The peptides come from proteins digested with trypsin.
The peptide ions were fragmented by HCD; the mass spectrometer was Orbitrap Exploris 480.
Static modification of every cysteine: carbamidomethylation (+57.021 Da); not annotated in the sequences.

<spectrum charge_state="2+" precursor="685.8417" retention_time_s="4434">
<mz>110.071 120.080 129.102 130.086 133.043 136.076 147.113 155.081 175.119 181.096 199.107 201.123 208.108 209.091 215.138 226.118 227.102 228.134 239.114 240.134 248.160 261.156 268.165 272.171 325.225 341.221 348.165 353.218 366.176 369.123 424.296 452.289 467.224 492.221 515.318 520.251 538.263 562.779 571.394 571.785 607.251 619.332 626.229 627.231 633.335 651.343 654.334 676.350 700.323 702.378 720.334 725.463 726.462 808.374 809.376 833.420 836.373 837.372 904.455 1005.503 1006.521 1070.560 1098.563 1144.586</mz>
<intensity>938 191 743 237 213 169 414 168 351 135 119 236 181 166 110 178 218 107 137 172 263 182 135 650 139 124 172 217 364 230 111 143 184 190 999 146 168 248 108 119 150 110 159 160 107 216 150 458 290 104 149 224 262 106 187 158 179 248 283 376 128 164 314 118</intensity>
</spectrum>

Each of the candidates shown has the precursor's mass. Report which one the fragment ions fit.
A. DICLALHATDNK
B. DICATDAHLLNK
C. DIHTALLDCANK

DIHTALLDCANK, option C. Ion matches (b and y): 3 for A, 3 for B and 14 for C.

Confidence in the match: 99%
Matched peaks: 147.11 y1, 261.16 y2, 492.22 y4, 607.25 y5, 720.33 y6, 833.42 y7, 904.46 y8, 1005.50 y9, 571.79 y10^2, 366.18 b3, 467.22 b4, 538.26 b5, 651.34 b6, 520.25 b9^2, 129.10 y1-H2O, 130.09 y1-NH3, 562.78 y10-H2O^2, 348.17 b3-H2O, 633.34 b6-H2O, 201.12 a2, 110.07 imm H, 133.04 imm C(cam)